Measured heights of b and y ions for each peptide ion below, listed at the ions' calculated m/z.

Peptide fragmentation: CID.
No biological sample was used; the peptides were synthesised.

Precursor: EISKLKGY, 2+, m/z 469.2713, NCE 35
182.081=730 [y1]
229.634=30 [b4 2+]
239.103=480 [y2]
240.644=30 [y4 2+]
243.134=170 [b2]
286.176=130 [b5 2+]
304.692=80 [y5 2+]
330.166=140 [b3]
348.208=430 [y6 2+]
350.224=50 [b6 2+]
367.198=330 [y3]
378.734=470 [b7 2+]
404.750=500 [y7 2+]
458.261=130 [b4]
480.282=270 [y4]
571.345=120 [b5]
608.377=140 [y5]
695.409=1000 [y6]
699.440=200 [b6]
756.461=330 [b7]
808.493=30 [y7]

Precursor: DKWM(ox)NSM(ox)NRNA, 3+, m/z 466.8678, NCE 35
244.129=161 [b2]
289.126=65 [b4 2+]
311.142=129 [y5 2+]
346.147=194 [b5 2+]
354.658=226 [y6 2+]
360.199=97 [y3]
389.663=387 [b6 2+]
411.680=323 [y7 2+]
430.208=97 [b3]
474.242=484 [y4]
485.197=97 [y8 2+]
520.202=97 [b8 2+]
577.244=258 [b4]
578.237=742 [y9 2+]
598.253=387 [b9 2+]
621.277=387 [y5]
642.285=65 [y10 2+]
655.274=1000 [b10 2+]
691.287=129 [b5]
708.309=65 [y6]

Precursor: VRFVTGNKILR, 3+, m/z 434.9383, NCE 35
175.119=150 [y1]
201.147=30 [y3 2+]
256.177=120 [b2]
265.195=100 [y4 2+]
288.203=460 [y2]
302.184=30 [b5 2+]
322.216=140 [y5 2+]
330.695=20 [b6 2+]
350.727=100 [y6 2+]
387.716=20 [b7 2+]
401.287=1000 [y3]
403.245=80 [b3]
451.764=20 [b8 2+]
502.314=230 [b4]
508.306=120 [b9 2+]
524.319=110 [y9 2+]
529.382=200 [y4]
564.848=50 [b10 2+]
602.370=20 [y10 2+]
603.361=170 [b5]
643.425=70 [y5]
660.383=210 [b6]
700.446=80 [y6]
774.426=200 [b7]
801.494=20 [y7]
902.521=40 [b8]

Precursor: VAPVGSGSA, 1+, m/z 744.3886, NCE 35
367.234=20 [b4]
378.162=40 [y5]
424.255=20 [b5]
511.287=30 [b6]
568.309=50 [b7]
574.283=1000 [y7]
655.341=120 [b8]

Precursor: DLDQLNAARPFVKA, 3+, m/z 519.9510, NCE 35
229.118=53 [b2]
430.261=26 [y8 2+]
487.283=79 [y9 2+]
499.257=53 [b9 2+]
543.825=132 [y10 2+]
561.340=53 [y5]
607.854=132 [y11 2+]
665.367=1000 [y12 2+]
734.899=579 [b13 2+]

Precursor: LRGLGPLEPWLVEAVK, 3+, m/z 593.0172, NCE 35
354.232=20 [b7 2+]
418.753=220 [b8 2+]
446.261=30 [y4]
467.279=20 [b9 2+]
471.276=1000 [y8 2+]
535.798=40 [y9 2+]
545.329=50 [y5]
560.319=50 [b10 2+]
616.861=80 [b11 2+]
658.413=30 [y6]
666.395=40 [b12 2+]
707.456=40 [b7]
730.917=30 [b13 2+]
766.435=30 [b14 2+]
815.969=160 [b15 2+]
836.499=360 [b8]
844.493=20 [y7]
941.545=220 [y8]

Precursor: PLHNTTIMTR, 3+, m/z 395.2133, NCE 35
175.119=20 [y1]
204.107=30 [y3 2+]
231.627=30 [b4 2+]
260.649=110 [y4 2+]
276.167=80 [y2]
282.150=180 [b5 2+]
311.173=60 [y5 2+]
332.674=210 [b6 2+]
348.203=50 [b3]
361.697=20 [y6 2+]
389.216=1000 [b7 2+]
407.207=460 [y3]
454.737=20 [b8 2+]
462.246=30 [b4]
487.248=20 [y8 2+]
520.291=370 [y4]
543.790=20 [y9 2+]
563.294=40 [b5]
621.339=130 [y5]
664.341=110 [b6]
777.425=30 [b7]